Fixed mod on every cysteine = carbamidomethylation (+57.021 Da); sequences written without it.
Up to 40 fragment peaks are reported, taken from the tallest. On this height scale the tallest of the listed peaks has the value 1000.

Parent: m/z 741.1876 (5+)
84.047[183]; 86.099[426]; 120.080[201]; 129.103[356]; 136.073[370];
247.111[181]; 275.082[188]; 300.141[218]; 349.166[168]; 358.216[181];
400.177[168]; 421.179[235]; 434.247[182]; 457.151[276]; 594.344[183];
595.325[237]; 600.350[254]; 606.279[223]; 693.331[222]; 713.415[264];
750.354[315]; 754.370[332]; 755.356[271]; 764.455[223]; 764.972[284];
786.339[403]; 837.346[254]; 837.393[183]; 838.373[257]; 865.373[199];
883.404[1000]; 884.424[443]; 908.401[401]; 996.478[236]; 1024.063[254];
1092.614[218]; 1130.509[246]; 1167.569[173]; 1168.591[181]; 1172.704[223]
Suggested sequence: LNKPFLFDTKPLIVQYEVNFQNGIECGGAYVK
Estimated confidence: 60%
Close rivals: none
Precursor neutral mass: 3700.902 Da
Fragment matches: {"86.10": "immonium L/I", "120.08": "immonium F", "129.10": "y1-18", "136.07": "immonium Y", "275.08": "int CGG", "358.22": "int PFL", "600.35": "b5", "764.46": "b13(2+)", "865.37": "y8-18", "883.40": "y8", "996.48": "y9", "1024.06": "b17(2+)", "1167.57": "y11"}

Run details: Sample source (organism): Homo sapiens. iPSC (585A1) protein digest analysed without prefractionation on a 2-m monolithic silica C18 capillary column, TripleTOF 5600; searched with ProteinPilot, X!Tandem and Comet against UniProt/Swiss-Prot human, 1% FDR. The sample: strain: 585A1 induced pluripotent stem cell line; material: cells. Proteins were cut into peptides with trypsin. Run on TripleTOF 5600.